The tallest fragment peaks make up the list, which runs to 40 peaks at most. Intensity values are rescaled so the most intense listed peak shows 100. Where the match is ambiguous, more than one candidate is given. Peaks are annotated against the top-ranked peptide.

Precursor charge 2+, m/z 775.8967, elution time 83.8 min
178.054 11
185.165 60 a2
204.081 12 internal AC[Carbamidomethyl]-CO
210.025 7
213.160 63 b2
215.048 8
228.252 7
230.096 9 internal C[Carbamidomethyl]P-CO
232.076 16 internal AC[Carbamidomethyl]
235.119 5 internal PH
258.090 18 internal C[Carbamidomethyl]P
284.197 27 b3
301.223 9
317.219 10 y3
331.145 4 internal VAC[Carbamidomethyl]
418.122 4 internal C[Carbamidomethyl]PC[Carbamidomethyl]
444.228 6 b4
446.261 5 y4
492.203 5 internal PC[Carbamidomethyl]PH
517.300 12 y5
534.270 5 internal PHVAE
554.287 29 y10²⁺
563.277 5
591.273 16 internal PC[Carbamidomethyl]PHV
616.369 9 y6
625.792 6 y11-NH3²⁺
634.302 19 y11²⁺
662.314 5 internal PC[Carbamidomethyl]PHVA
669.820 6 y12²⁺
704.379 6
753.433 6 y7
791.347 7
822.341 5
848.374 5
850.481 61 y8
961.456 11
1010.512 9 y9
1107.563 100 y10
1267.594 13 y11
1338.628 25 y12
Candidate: LVAC[Carbamidomethyl]PC[Carbamidomethyl]PHVAEGLK
Match probability: 0.99
Bonds covered: 10 of 13
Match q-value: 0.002
Measured neutral mass: 1549.779 Da
Specificity: one end was not made by the enzyme
Order taken from the database: L1-V2, G12-K14

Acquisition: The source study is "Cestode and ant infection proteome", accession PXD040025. Sample origin: Temnothorax nylanderi. Cleaved with trypsin. MS2 spectra: HCD, acquired on Q Exactive HF.